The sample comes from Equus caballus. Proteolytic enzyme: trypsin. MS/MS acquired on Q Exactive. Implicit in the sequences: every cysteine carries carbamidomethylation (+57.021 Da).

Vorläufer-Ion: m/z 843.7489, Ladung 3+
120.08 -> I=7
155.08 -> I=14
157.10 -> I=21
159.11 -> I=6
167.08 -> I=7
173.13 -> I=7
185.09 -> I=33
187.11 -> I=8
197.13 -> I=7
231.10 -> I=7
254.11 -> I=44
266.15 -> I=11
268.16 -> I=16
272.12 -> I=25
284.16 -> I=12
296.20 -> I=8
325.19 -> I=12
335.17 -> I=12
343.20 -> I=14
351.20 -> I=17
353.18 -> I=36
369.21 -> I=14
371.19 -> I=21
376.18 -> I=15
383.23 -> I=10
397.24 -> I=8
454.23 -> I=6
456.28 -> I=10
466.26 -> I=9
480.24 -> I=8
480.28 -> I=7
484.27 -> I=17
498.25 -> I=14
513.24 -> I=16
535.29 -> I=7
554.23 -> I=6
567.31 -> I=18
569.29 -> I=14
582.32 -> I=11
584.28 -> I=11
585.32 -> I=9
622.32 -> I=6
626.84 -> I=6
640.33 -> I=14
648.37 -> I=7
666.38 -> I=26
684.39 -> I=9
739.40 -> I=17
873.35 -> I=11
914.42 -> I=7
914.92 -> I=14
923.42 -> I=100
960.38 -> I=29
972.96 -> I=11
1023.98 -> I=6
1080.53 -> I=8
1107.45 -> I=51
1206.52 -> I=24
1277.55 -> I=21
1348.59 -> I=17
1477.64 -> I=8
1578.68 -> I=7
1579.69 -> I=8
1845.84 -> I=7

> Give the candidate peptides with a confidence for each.
1. SPSVLTVPGLTEAAVFSCEAHNDK [0.99]

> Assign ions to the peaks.
120.08 → imm F
155.08 → internal-PG
157.10 → a_2+
159.11 → internal-SV-CO
167.08 → b_2-H2O+
185.09 → b_2+
187.11 → internal-SV
197.13 → internal-VP
231.10 → internal-TE
254.11 → b_3-H2O+
266.15 → internal-PSV-H2O
268.16 → internal-PGL
272.12 → b_3+
284.16 → internal-PSV
343.20 → a_4+
353.18 → b_4-H2O+
369.21 → internal-PGLT
371.19 → b_4+
376.18 → y_3+
397.24 → internal-PSVL
456.28 → a_5+
466.26 → b_5-H2O+
484.27 → b_5+
498.25 → internal-PGLTE
513.24 → y_4+
554.23 → y_9++
567.31 → b_6-H2O+
569.29 → internal-PGLTEA
584.28 → y_5+
585.32 → b_6+
666.38 → b_7-H2O+
684.39 → b_7+
873.35 → y_7+
914.42 → y_17-H2O++
914.92 → y_17-NH3++
923.42 → y_17++
960.38 → y_8+
972.96 → y_18++
1107.45 → y_9+
1206.52 → y_10+
1277.55 → y_11+
1348.59 → y_12+
1477.64 → y_13+
1578.68 → y_14+
1579.69 → y_14+ iso1
1845.84 → y_17+

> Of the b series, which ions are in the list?
b2, b3, b4, b5, b6 and b7.

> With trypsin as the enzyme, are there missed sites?
No missed cleavages.